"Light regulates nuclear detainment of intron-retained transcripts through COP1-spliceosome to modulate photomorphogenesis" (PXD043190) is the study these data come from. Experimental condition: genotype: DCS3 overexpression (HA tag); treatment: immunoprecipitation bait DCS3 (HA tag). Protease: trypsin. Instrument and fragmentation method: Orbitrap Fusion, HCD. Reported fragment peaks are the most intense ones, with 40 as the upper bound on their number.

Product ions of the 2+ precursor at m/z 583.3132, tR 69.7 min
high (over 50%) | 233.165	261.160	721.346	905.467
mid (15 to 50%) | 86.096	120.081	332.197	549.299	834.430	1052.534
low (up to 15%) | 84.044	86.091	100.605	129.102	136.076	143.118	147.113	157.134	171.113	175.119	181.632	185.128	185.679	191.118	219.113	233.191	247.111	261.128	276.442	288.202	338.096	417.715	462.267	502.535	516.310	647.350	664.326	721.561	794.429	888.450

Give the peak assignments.
175.119 y1 | 288.202 y2 | 462.267 y4 | 549.299 y5 | 664.326 y6 | 721.346 y7 | 834.430 y8 | 417.715 y8^2 | 905.467 y9 | 1052.534 y10 | 261.160 b2 | 332.197 b3 | 233.165 a2 | 143.118 LG-CO internal | 157.134 AL-CO internal | 171.113 LG internal | 185.128 AL internal | 191.118 FA-CO internal | 219.113 FA internal | 86.096 imm(L/I) | 120.081 imm(F)

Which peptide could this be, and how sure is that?
1. IFALGDSSSLR [firm]